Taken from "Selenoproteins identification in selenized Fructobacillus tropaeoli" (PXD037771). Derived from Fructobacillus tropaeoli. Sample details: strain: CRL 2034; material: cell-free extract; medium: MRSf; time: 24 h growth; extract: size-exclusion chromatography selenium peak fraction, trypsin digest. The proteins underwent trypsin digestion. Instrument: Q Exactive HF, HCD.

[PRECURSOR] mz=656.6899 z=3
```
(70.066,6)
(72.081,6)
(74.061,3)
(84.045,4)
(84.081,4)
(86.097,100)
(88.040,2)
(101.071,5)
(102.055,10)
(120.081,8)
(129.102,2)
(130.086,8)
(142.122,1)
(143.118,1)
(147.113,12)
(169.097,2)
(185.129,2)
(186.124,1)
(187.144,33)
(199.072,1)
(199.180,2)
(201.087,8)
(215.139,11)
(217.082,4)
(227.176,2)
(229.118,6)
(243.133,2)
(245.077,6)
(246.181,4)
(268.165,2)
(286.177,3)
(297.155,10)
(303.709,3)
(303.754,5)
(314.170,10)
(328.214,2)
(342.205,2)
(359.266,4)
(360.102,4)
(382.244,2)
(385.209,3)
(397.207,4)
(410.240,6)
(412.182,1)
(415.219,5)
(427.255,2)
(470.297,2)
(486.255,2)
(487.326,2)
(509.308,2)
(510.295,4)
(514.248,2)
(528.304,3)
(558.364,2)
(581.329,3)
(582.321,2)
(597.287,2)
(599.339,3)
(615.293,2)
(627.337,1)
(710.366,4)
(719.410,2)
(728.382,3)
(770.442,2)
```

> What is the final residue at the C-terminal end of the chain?
Lysine, symbol K.

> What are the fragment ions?
147.113 y1, 74.061 y1^2, 246.181 y2, 359.266 y3, 487.326 y4, 558.364 y5, 328.214 y6^2, 770.442 y7, 215.139 b2, 286.177 b3, 415.219 b4, 528.304 b5, 599.339 b6, 728.382 b7, 129.102 y1-H2O, 130.086 y1-NH3, 470.297 y4-NH3, 268.165 b3-H2O, 397.207 b4-H2O, 510.295 b5-H2O, 581.329 b6-H2O, 710.366 b7-H2O, 187.144 a2, 169.097 int PA, 185.129 int IA, 199.180 int LL-CO, 201.087 int AE, 217.082 int DE-CO, 227.176 int LL, 229.118 int LD, 243.133 int EL, 245.077 int DE, 297.155 int PAQ, 314.170 int IAE, 342.205 int LLD, 360.102 int DED, 385.209 int AELA, 410.240 int PAQL, 412.182 int DPAQ, 427.255 int IAEL, 509.308 int PAQLV, 70.066 imm. P, 72.081 imm. V, 84.045 imm. E-H2O, 84.081 imm. K-NH3, 86.097 imm. L/I, 88.040 imm. D, 101.071 imm. Q, 102.055 imm. E

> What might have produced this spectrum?
TIAELAELLDEDPAQLVK
Chance of being right: 99%

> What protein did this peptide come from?
Proline--tRNA ligase (proS, A0ABM9MRV8), residues 265 to 282.